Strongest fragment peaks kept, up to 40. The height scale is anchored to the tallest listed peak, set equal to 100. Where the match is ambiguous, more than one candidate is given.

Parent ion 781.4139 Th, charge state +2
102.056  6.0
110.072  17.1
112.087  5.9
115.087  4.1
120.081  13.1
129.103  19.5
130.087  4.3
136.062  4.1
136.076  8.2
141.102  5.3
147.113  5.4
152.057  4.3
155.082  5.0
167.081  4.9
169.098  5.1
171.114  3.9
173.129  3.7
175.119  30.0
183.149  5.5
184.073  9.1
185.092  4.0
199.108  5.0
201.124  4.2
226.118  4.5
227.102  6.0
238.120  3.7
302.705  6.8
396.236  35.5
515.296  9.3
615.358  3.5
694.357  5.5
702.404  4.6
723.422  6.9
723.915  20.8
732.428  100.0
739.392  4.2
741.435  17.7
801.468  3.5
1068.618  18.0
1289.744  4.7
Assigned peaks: 175.119 -> y1 +R, 615.358 -> y6, 1068.618 -> y11, 694.357 -> b14++, 396.236 -> b4-H3PO4, 1289.744 -> b14-H3PO4, 732.428 -> p-H3PO4++, 141.102 -> int(PA-CO), 155.082 -> int(PG), 167.081 -> int(SP-H2O), 169.098 -> int(PA), 171.114 -> int(VA), 185.092 -> int(SP), 112.087 -> immonium R-NH3
Best match: RVAS[Phospho]PAVVSPGTGKR
Certainty: probable, 90%
Chemical formula: C63H113N22O22P
Intensity explained: 53%
Backbone bonds with an ion: 3 of 14
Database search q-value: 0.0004
From protein: Uncharacterized protein (NCU07192, Q1K5V2)
Location: 817-831

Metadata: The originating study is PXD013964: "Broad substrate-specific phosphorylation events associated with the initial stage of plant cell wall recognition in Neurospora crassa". The material is from Neurospora crassa. Sample conditions: strain: FGSC 2489; genotype: wild type; medium: Vogel's salts, pre-grown on 2% sucrose; treatment: cellobiose; dose: 0.5%; time: 2 minute; extract: IMAC phosphopeptide enrichment. Digestion was done with trypsin. The instrument in this experiment was Q Exactive.